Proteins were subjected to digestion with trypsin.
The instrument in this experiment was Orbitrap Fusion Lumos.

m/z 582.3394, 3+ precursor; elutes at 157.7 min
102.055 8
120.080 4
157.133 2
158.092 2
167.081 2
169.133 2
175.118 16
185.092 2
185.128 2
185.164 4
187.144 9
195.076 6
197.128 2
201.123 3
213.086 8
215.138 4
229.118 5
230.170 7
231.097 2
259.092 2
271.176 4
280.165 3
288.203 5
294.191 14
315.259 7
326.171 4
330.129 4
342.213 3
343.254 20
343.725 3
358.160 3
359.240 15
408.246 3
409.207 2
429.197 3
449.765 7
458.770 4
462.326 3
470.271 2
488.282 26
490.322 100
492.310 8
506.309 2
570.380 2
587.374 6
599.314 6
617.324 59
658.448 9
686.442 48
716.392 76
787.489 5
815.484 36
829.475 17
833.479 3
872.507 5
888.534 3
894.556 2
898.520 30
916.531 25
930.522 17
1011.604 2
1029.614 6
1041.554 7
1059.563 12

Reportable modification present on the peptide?
Yes, it carries a TMT 6/10/11-plex tag on the N-terminus.

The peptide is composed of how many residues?
Its length is 13 residues.

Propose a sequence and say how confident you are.
[+229.1629]-IFPVETLVEEAIR (confidence 99%)

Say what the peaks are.
- immonium E, 102.055
- immonium F, 120.080
- internal-AI-28, 157.133
- y1-17, 158.092
- internal-PV-28, 169.133
- y1, 175.118
- internal-AI, 185.128
- internal-TL-28, 187.144
- internal-PV, 197.128
- internal-VE-28, 201.123
- internal-ET-18, 213.086
- internal-TL, 215.138
- internal-VE, 229.118
- whole tag, 230.170
- internal-ET, 231.097
- internal-EE, 259.092
- y2-17, 271.176
- y2, 288.203
- a1, 315.259
- internal-PVE, 326.171
- internal-EEA, 330.129
- y3-17, 342.213
- b1, 343.254
- internal-VEE, 358.160
- y3, 359.240
- internal-VEEA, 429.197
- a2, 462.326
- y4-18, 470.271
- y4, 488.282
- b2, 490.322
- b3, 587.374
- y5-18, 599.314
- y5, 617.324
- a4, 658.448
- b4, 686.442
- y6, 716.392
- a5, 787.489
- b5, 815.484
- y7, 829.475
- a6, 888.534
- b6-18, 898.520
- b6, 916.531
- y8, 930.522
- b7-18, 1011.604
- b7, 1029.614
- y9-18, 1041.554
- y9, 1059.563

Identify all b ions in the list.
b1, b2, b3, b4, b5, b6 and b7.

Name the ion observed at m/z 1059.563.
Peak m/z 1059.563 -> y9: the last 9 residues (ETLVEEAIR), charge 1+.